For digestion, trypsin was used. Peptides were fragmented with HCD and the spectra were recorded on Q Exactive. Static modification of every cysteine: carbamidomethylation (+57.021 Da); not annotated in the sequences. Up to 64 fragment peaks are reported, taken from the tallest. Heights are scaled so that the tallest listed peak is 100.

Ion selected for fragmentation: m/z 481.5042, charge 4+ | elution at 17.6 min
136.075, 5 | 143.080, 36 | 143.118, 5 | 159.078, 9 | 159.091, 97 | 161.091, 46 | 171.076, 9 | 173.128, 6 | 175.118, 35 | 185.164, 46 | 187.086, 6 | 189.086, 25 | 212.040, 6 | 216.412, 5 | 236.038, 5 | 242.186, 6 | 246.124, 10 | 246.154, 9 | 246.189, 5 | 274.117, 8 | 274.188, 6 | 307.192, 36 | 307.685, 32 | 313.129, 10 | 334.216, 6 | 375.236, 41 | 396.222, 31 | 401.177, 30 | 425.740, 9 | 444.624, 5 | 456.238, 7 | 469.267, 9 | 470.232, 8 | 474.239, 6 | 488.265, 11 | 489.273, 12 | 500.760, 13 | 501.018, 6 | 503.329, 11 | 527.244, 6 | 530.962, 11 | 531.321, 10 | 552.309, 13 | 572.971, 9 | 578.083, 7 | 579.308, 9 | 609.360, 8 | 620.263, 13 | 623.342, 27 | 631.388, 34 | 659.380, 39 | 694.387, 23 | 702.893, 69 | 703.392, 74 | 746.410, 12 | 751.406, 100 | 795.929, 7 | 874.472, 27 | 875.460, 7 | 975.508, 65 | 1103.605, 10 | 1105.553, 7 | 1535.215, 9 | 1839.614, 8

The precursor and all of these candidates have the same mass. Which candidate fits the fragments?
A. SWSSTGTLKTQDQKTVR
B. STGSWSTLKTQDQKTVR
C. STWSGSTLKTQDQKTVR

Candidate B.

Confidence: 99%
Annotated peaks: {"imm W": 159.091, "a2": 161.091, "b2-H2O": 171.076, "y1": 175.118, "b2": 189.086, "int. LK": 242.186, "int. SW-CO": 246.124, "int. SW": 274.117, "y2": 274.188, "y5-H2O++": 307.192, "y5-NH3++": 307.685, "y3": 375.236, "y8++": 488.265, "y4": 503.329, "y13+++": 530.962, "y9++": 552.309, "y5": 631.388, "y11++": 659.380, "y12-NH3++": 694.387, "y12++": 702.893, "y12++ isotope": 703.392, "y6": 746.410, "y13++": 795.929, "y7": 874.472, "y8": 975.508, "y9": 1103.605}